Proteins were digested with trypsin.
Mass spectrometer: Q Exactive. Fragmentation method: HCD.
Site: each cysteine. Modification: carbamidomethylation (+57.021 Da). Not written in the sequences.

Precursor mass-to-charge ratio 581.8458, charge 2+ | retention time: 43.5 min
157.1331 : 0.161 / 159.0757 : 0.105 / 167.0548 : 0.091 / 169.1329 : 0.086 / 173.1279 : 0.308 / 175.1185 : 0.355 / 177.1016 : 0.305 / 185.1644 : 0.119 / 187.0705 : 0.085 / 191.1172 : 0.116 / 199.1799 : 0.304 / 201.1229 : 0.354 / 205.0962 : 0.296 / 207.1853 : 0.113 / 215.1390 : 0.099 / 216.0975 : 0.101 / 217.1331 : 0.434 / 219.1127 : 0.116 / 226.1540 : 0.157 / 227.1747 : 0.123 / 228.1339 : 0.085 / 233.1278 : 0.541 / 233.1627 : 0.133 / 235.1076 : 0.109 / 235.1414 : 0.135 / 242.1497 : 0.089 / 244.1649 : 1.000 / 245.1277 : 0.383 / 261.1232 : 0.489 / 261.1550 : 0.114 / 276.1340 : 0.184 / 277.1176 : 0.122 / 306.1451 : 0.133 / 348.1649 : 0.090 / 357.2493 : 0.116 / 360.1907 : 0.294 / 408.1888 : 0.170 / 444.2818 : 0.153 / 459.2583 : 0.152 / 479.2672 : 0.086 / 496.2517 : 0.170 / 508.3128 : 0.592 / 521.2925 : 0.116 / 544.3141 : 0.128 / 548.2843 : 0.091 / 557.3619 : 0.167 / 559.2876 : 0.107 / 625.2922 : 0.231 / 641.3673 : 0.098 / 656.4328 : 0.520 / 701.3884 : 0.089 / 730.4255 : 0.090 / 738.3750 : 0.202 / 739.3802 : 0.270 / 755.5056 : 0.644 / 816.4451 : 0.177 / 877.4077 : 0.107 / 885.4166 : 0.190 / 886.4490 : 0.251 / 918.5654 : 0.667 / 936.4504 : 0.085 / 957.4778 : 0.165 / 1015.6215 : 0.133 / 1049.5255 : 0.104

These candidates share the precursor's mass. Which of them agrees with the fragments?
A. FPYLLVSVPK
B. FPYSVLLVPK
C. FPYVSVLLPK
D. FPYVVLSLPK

FPYVVLSLPK, labeled D.

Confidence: secure, 99%
Annotated peaks: {"244.16": "y2", "357.25": "y3", "444.28": "y4", "557.36": "y5", "656.43": "y6", "755.51": "y7", "918.57": "y8", "1015.62": "y9", "508.31": "y9^2+", "245.13": "b2", "408.19": "b3", "226.15": "y2-H2O", "217.13": "a2", "360.19": "int(PYV)", "459.26": "int(PYVV)"}
Probable second peptide in the scan: GFAFLEFSSR (2+), giving y1 175.12, b2 205.10, b3 276.13, y4 496.25, y5 625.29, y6 738.38